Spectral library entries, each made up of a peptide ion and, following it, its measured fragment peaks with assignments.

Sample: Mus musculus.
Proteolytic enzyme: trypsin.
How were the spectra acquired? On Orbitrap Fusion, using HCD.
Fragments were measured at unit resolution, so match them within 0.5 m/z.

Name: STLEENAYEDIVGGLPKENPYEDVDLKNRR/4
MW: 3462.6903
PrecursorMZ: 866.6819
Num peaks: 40
143.11 66
161.08 88 a2
189.09 159 b2
215.15 100
243.13 157
284.17 336 b3-H2O
302.14 76 b3
343.93 205 y5^2
431.26 75 b4
450.90 102 y7^2
625.23 93 y15^3
701.04 141 y18^3
734.14 160 y19^3
760.21 78 y12^2
771.59 83 y20^3
810.12 196 y21^3
811.19 141
853.17 487 y22^3
862.57 109 prec-H2O^4
907.56 999 y23^3
931.02 382 y24^3
931.66 327
937.27 567 y15^2
938.12 212
969.22 792 y25^3
1012.10 577 y26^3
1012.83 545
1049.33 343
1050.80 887 y18^2
1051.71 329
1055.23 739 y27^3
1100.32 552 y19^2
1101.23 327
1156.83 162 y20^2
1157.79 72
1214.41 211 y21^2
1215.28 116
1278.90 183 y22^2
1279.76 145
1360.46 112 y23^2
Assignment confidence: 99%

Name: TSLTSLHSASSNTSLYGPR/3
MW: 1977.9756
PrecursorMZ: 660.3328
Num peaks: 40
129.16 183
136.11 193 Imm-Y
161.05 678 a2
173.10 176
175.16 318 y1
189.13 684 b2
272.24 162 y2
284.17 405 b3-H2O
329.21 530 y3
439.26 149
444.26 150
492.31 961 y4
493.27 325
582.08 224
605.39 593 y5
651.21 999
652.01 582
692.41 909 y6
713.45 155
780.37 256 y15-NH3^2 or y15-H2O^2
789.11 186 y15^2
793.49 375 y7
794.53 193 y7 isotope
830.68 336
831.62 295
839.65 767 y16^2
887.17 446
896.25 871 y17^2
897.11 373
907.47 215 y8
930.83 148
931.70 174
939.73 383 y18^2
994.56 157 y9
1081.59 307 y10
1082.53 163 y10 isotope
1152.58 225 y11
1153.58 157 y11 isotope
1239.64 383 y12
1240.65 260 y12 isotope
Assignment confidence: 99%